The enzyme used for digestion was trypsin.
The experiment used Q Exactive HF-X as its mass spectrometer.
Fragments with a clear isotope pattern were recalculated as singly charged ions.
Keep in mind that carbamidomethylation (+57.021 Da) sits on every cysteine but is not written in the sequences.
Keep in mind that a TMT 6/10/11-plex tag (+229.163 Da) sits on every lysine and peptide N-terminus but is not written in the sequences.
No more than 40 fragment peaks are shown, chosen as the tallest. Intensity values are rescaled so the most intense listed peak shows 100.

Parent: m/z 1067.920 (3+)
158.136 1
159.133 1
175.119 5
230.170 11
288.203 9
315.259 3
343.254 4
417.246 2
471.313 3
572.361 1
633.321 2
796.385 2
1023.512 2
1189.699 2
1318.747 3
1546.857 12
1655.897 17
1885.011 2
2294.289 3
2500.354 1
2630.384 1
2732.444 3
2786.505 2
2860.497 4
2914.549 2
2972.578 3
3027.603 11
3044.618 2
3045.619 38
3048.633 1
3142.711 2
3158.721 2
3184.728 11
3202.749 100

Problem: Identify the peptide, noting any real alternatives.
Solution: LQTMKEELDFQKNIYSEELR
Probability correct: 0.99
Next best: n/a

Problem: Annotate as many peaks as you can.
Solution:
ion	m/z
y_1	175.119
whole tag	230.170
y_2	288.203
a_1	315.259
b_1	343.254
y_3	417.246
b_2	471.313
b_3	572.361
y_5	633.321
y_6	796.385
y_8	1023.512
b_6	1189.699
b_7	1318.747
b_9	1546.857
y_11	1655.897
y_17	2630.384
b_18	2914.549

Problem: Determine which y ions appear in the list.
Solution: y1, y2, y3, y5, y6, y8, y11 and y17.